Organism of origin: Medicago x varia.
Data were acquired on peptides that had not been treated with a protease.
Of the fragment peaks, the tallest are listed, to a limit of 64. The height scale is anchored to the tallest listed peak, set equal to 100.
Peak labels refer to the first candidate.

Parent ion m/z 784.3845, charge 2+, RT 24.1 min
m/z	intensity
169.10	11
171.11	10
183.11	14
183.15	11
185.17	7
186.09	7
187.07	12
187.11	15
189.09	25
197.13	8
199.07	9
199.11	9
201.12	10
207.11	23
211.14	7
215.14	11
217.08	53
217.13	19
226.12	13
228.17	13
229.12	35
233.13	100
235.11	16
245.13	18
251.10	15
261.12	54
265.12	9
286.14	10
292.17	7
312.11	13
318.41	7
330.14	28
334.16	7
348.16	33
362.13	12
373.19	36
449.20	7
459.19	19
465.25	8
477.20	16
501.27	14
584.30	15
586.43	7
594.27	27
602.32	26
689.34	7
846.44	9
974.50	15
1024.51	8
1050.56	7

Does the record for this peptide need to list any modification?
No, none.

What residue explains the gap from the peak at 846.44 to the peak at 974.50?
gap=128.06; residue=glutamine (Q); residue mass=128.06

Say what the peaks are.
187.07,b2
229.12,y2-H2O
286.14,b3
334.16,y3
501.27,b5
584.30,b6-H2O
594.27,y5
602.32,b6
846.44,b8
974.50,b9

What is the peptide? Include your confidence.
ADVKSTPFQPYSEV (99%)

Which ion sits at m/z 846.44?
mz=846.44; ion=b8; description=the first 8 residues (ADVKSTPF), charge 1+

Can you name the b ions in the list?
b2, b3, b5, b6, b8 and b9.

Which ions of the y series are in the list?
y3 and y5.